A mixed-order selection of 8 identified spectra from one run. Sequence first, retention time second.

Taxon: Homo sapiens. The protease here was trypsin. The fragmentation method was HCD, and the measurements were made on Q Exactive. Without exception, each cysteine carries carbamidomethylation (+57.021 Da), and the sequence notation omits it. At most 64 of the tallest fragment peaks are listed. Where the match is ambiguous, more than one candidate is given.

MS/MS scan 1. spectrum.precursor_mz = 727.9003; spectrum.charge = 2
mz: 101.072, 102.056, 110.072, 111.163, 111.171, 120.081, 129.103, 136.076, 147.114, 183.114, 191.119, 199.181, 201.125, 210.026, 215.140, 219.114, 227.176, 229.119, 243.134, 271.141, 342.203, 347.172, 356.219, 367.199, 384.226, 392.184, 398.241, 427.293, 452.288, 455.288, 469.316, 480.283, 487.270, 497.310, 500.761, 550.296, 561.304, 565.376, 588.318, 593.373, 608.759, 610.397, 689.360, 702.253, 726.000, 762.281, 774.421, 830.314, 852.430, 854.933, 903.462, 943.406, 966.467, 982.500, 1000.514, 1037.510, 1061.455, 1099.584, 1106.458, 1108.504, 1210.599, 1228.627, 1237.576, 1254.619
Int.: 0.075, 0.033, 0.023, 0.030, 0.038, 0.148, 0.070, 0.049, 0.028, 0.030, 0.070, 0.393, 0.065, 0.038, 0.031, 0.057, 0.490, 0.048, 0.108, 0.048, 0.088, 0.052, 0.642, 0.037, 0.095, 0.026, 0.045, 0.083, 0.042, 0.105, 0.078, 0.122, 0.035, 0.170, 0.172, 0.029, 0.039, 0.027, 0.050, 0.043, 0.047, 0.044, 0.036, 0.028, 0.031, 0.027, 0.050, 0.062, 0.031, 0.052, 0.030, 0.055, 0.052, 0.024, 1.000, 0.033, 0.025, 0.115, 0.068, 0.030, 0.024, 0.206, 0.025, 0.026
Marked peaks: 147.114 [y1+ +K], 487.270 [y4+ +GPW], 588.318 [y5+ +T], 774.421 [y7+ +SV], 903.462 [y8+ +E], 1000.514 [y9+ +P], 500.761 [y9++], 1099.584 [y10+ +V], 550.296 [y10++], 1228.627 [y11+ +E], 227.176 [b2+ +IL], 356.219 [b3+ +E], 455.288 [b4+ +V], 129.103 [y1-H2O+], 982.500 [y9-H2O+], 199.181 [a2+], 427.293 [a4+], 183.114 [internal VT-H2O], 201.125 [internal VT], 215.140 [internal LE-CO], 229.119 [internal EV], 243.134 [internal LE], 342.203 [internal LEV], 102.056 [E immonium]
Match: ILEVPESVTGPWK (99%)
Retention time: 72.2 min

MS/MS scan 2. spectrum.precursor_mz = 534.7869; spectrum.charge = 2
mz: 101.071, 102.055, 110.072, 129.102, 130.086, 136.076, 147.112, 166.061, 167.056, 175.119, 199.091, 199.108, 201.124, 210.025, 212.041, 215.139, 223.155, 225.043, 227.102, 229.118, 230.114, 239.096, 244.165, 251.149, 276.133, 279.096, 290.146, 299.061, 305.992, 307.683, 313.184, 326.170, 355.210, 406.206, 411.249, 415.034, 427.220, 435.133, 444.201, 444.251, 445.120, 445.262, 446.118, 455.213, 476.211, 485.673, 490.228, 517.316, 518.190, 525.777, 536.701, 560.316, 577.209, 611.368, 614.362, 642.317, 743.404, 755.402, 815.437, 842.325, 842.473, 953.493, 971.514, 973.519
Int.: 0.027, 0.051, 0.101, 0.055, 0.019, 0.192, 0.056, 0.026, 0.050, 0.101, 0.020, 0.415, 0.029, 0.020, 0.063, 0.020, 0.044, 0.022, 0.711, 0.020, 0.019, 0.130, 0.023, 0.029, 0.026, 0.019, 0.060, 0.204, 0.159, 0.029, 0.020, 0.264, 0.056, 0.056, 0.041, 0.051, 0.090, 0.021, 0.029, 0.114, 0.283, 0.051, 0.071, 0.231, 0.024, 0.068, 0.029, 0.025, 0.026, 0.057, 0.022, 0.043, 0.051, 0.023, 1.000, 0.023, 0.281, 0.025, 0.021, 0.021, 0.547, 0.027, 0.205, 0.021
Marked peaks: 175.119 [y1+ +R], 614.362 [y6+], 307.683 [y6++], 743.404 [y7+ +E], 842.473 [y8+ +V], 971.514 [y9+ +E], 227.102 [b2+ +PE], 326.170 [b3+ +V], 455.213 [b4+ +E], 199.108 [a2+], 427.220 [a4+], 525.777 [prec-H2O++], 201.124 [internal EV-CO], 215.139 [internal LT], 229.118 [internal EV], 102.055 [E immonium]
Match: PEVEPGLTAR (99%)
Retention time: 42.2 min

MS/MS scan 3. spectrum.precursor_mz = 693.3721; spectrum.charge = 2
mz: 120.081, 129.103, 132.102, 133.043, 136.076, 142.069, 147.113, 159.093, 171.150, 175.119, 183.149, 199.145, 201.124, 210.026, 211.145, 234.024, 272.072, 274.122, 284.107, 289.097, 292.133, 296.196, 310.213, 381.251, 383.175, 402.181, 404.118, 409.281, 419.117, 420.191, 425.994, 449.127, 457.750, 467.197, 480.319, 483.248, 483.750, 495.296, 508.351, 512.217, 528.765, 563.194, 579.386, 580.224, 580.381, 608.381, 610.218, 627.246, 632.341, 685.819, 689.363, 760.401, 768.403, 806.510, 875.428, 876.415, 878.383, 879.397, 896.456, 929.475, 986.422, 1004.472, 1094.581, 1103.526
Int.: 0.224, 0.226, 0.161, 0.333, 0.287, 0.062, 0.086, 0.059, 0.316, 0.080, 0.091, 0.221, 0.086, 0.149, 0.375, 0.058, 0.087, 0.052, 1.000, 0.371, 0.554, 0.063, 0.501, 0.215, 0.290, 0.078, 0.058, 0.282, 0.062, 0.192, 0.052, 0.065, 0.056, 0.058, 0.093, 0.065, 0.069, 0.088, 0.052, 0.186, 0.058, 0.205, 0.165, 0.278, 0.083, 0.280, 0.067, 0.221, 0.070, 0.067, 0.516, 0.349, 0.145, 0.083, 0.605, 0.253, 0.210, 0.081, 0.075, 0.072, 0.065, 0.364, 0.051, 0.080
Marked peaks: 132.102 [y1+ +L], 292.133 [y2+ +C], 420.191 [y3+ +Q], 580.224 [y4+ +C], 878.383 [y8+], 199.145 [b2+ +VV], 296.196 [b3+ +P], 409.281 [b4+ +L], 508.351 [b5+ +V], 579.386 [b6+ +A], 806.510 [b9+ +GGI], 1094.581 [b11+ +CQ], 274.122 [y2-H2O+], 402.181 [y3-H2O+], 563.194 [y4-NH3+], 171.150 [a2+], 310.213 [internal VPL], 381.251 [internal PLVA], 449.127 [internal CQC], 495.296 [internal PLVAGG], 133.043 [C(cam) immonium]
Match: VVPLVAGGICQCL (99%)
Retention time: 80.5 min

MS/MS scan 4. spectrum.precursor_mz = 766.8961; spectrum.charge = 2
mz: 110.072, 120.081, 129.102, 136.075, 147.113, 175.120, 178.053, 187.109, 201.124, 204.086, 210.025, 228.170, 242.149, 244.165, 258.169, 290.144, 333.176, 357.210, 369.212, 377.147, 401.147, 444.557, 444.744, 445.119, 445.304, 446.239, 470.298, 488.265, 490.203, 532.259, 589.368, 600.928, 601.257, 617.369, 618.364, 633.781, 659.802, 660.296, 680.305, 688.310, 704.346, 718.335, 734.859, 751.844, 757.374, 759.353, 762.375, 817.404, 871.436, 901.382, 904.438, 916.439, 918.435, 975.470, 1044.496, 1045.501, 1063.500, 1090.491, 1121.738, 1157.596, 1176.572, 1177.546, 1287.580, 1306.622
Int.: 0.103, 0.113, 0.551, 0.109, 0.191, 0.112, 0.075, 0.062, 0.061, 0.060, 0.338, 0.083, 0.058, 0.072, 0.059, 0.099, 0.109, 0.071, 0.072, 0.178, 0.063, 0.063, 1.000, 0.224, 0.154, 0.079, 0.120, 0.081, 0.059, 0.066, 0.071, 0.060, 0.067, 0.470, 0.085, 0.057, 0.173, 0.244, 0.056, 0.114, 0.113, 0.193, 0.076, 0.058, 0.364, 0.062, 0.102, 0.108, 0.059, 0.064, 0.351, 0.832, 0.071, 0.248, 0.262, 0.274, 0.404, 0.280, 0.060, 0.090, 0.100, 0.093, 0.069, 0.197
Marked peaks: 147.113 [y1+ +K], 333.176 [y3+ +GE], 704.346 [y7+], 916.439 [y9+ +PN[+0.9840]], 1063.500 [y10+ +F], 532.259 [y10++], 1176.572 [y11+ +L], 228.170 [b2+ +KV], 357.210 [b3+ +E], 470.298 [b4+ +L], 617.369 [b5+ +F], 129.102 [y1-H2O+], 1045.501 [y10-H2O+], 589.368 [a5+], 120.081 [F immonium]
Match: KVELFPN[+0.9840]GQSVGEK (95%)
Retention time: 51.4 min

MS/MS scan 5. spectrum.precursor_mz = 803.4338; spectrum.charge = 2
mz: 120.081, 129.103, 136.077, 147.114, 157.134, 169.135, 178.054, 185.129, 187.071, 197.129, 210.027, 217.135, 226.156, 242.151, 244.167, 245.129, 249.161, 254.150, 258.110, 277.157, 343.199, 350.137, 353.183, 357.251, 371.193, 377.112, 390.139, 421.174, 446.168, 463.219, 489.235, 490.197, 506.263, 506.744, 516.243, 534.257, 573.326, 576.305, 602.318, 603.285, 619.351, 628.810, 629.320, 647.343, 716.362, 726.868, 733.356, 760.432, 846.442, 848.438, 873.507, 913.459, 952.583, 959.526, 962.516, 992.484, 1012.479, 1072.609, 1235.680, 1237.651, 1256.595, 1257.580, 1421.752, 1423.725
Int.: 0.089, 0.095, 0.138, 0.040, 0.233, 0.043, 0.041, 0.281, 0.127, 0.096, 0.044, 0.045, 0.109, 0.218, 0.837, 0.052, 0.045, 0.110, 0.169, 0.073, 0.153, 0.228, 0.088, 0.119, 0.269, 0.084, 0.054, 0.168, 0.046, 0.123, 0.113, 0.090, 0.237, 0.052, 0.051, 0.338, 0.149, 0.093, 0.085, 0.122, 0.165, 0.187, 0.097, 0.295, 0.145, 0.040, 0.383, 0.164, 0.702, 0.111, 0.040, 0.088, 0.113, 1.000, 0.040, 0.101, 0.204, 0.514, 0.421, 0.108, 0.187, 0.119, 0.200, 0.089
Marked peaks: 147.114 [y1+ +K], 244.167 [y2+ +P], 357.251 [y3+ +I], 573.326 [y5+ +SE], 733.356 [y6+ +C], 846.442 [y7+ +L], 959.526 [y8+ +I], 1072.609 [y9+ +I], 1235.680 [y10+ +Y], 1421.752 [y12+ +GE], 185.129 [b2+ +LA], 242.151 [b3+ +G], 371.193 [b4+ +E], 534.257 [b5+ +Y], 647.343 [b6+ +I], 760.432 [b7+ +I], 873.507 [b8+ +L], 129.103 [y1-H2O+], 226.156 [y2-H2O+], 353.183 [b4-H2O+], 516.243 [b5-H2O+], 157.134 [a2+], 343.199 [a4+], 506.263 [a5+], 619.351 [a6+], 187.071 [internal GE], 249.161 [internal YI-CO], 258.110 [internal AGE], 277.157 [internal YI], 350.137 [internal GEY], 377.112 [internal CSE], 421.174 [internal AGEY], 463.219 [internal GEYI], 490.197 [internal LCSE], 136.077 [Y immonium]
Match: LAGEYIILCSEIPK (99%)
Retention time: 75.7 min

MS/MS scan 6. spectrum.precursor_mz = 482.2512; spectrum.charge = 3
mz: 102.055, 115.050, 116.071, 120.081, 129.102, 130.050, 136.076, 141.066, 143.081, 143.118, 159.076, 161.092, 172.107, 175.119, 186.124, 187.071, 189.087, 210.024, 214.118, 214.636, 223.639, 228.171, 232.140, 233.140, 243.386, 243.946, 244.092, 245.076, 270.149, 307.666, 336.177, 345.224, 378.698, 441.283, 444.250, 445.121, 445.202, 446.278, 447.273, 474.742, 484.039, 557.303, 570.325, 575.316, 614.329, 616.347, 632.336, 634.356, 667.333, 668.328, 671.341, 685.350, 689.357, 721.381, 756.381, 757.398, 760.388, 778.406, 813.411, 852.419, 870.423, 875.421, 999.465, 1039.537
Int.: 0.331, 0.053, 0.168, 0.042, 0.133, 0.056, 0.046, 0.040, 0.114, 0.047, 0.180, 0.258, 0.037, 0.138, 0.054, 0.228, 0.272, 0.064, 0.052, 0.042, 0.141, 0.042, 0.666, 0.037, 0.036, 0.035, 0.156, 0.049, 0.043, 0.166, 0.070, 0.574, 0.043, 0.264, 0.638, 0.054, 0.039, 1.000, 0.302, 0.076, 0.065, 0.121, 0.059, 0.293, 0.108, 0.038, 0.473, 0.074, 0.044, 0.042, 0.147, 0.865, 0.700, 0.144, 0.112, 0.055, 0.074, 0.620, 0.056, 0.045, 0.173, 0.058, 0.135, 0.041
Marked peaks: 175.119 [y1+ +R], 232.140 [y2+ +G], 345.224 [y3+ +L], 446.278 [y4+ +T], 223.639 [y4++], 575.316 [y5+ +E], 632.336 [y6+ +G], 689.357 [y7+ +G], 760.388 [y8+ +A], 875.421 [y9+ +D], 228.171 [b2+ +KV], 441.283 [b4+ +NV], 570.325 [b5+ +E], 685.350 [b6+ +D], 756.381 [b7+ +A], 378.698 [b7++], 813.411 [b8+ +G], 870.423 [b9+ +G], 999.465 [b10+ +E], 214.636 [y4-H2O++], 557.303 [y5-H2O+], 614.329 [y6-H2O+], 307.666 [y6-H2O++], 671.341 [y7-H2O+], 336.177 [y7-H2O++], 667.333 [b6-H2O+], 668.328 [b6-NH3+], 852.419 [b9-H2O+], 115.050 [internal GG], 159.076 [internal DA-CO], 186.124 [internal VN-CO], 187.071 [internal DA], 214.118 [internal VN], 244.092 [internal DAG], 245.076 [internal ED], 102.055 [E immonium]
Match: KVNVEDAGGETLGR (99%)
Retention time: 40.2 min

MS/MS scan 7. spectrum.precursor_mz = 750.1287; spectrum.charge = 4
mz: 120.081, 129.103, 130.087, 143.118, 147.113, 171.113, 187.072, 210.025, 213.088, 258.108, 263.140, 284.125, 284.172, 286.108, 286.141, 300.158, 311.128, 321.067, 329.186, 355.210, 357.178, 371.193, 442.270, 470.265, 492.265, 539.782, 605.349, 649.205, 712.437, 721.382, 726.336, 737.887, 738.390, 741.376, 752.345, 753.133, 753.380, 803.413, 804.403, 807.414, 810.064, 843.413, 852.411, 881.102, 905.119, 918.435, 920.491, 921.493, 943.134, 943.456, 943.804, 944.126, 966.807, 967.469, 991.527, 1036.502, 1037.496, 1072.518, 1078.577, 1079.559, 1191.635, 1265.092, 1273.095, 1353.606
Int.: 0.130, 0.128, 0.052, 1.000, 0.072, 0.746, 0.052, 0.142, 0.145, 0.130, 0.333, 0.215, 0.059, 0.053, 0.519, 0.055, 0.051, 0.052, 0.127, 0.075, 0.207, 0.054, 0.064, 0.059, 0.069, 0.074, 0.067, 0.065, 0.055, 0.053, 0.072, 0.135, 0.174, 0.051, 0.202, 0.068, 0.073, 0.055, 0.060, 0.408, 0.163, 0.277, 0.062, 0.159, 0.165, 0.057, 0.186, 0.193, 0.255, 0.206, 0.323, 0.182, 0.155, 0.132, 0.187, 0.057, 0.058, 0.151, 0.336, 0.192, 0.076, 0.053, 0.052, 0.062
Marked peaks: 147.113 [y1+ +K], 284.172 [y2+ +H], 355.210 [y3+ +A], 492.265 [y4+ +H], 605.349 [y5+ +L], 807.414 [y7+ +SD], 920.491 [y8+ +L], 991.527 [y9+ +A], 1078.577 [y10+ +S], 539.782 [y10++], 1191.635 [y11+ +L], 737.887 [y14++ +PN[+0.9840]A], 803.413 [y15++ +M], 918.435 [y17++ +DD], 1036.502 [y19++ +HV], 843.413 [y24+++], 881.102 [y25+++ +L], 943.134 [y27+++ +DA], 966.807 [y28+++ +A], 171.113 [b2+ +VA], 286.141 [b3+ +D], 357.178 [b4+ +A], 470.265 [b5+ +L], 129.103 [y1-H2O+], 130.087 [y1-NH3+], 852.411 [y16-NH3++], 738.390 [b8-H2O+], 143.118 [a2+], 442.270 [a5+], 187.072 [internal AD], 213.088 [internal PN[+0.9840]], 258.108 [internal ADA], 284.125 [internal PN[+0.9840]A], 300.158 [internal DAL], 371.193 [internal ADAL], 921.493 [y8+ 13C]
Match: VADALTNAVAHVDDMPN[+0.9840]ALSALSDLHAHK (95%)
Retention time: 83.5 min

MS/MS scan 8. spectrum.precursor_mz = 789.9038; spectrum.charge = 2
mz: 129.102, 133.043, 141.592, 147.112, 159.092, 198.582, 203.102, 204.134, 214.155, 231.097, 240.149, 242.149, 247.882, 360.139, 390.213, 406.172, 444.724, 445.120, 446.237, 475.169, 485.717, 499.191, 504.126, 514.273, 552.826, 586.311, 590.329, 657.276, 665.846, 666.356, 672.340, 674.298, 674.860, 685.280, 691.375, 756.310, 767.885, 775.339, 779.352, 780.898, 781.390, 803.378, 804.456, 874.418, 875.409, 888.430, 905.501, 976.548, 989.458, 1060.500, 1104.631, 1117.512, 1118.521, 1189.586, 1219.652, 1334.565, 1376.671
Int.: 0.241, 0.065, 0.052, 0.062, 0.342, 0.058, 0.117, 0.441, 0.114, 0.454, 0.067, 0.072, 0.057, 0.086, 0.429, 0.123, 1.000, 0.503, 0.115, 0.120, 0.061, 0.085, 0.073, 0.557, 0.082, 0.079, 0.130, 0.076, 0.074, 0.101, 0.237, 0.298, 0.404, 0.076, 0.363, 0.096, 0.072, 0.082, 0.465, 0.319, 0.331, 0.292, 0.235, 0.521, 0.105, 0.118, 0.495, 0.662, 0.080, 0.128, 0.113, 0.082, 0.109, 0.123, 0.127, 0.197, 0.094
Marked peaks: 147.112 [y1+ +K], 204.134 [y2+ +G], 390.213 [y3+ +W], 590.329 [y5+ +SL], 691.375 [y6+ +T], 804.456 [y7+ +I], 905.501 [y8+ +T], 976.548 [y9+ +A], 1104.631 [y10+ +K], 552.826 [y10++], 1219.652 [y11+ +D], 674.860 [y12++ +E], 231.097 [b2+ +TE], 360.139 [b3+ +E], 475.169 [b4+ +D], 674.298 [b6+ +KA], 775.339 [b7+ +T], 888.430 [b8+ +I], 444.724 [b8++], 1189.586 [b11+ +TSL], 129.102 [y1-H2O+], 665.846 [y12-H2O++], 666.356 [y12-NH3++], 657.276 [b6-NH3+], 203.102 [a2+], 780.898 [prec-H2O++], 781.390 [prec-NH3++], 159.092 [W immonium]
Match: TEEDKATITSLWGK (99%)
Retention time: 57.4 min